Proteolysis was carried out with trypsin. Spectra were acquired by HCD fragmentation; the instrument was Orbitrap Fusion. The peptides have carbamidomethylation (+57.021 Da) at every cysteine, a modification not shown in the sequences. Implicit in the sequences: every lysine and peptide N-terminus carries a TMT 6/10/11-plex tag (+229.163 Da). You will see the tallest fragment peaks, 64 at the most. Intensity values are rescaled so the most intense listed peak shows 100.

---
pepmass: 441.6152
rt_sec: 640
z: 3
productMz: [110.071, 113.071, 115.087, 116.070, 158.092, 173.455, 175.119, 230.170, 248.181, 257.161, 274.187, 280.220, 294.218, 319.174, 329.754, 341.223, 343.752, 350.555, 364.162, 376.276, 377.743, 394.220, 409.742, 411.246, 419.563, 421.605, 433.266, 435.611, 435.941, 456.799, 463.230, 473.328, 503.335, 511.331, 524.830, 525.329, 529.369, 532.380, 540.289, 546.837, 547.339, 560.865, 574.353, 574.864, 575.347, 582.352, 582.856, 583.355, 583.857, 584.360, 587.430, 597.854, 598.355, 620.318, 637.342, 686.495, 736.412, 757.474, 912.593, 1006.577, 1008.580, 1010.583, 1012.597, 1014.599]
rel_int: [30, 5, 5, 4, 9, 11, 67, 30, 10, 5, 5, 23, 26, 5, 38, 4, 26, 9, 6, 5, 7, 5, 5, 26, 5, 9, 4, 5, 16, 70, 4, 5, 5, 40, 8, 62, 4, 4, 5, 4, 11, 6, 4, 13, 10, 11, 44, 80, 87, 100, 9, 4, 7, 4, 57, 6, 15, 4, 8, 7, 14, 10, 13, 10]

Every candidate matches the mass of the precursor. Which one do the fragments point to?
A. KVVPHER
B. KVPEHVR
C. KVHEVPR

KVPEHVR, candidate B. In terms of matched b and y ions, the counts are 9 for A, 15 for B and 9 for C.

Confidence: 0.99
Peak identities: 110.071: H immonium; 158.092: y1-NH3; 175.119: y1; 230.170: tag ion; 257.161: y2-NH3; 274.187: y2; 294.218: b1 2+; 319.174: y5 2+; 343.752: b2 2+; 364.162: int PEH; 394.220: y3-NH3; 411.246: y3; 435.611: parent-H2O 3+; 435.941: parent-NH3 3+; 456.799: b4 2+; 463.230: int VPEH; 525.329: b5 2+; 540.289: y4; 574.864: b6 2+; 587.430: b1; 620.318: y5-NH3; 637.342: y5; 686.495: b2; 736.412: y6; 912.593: b4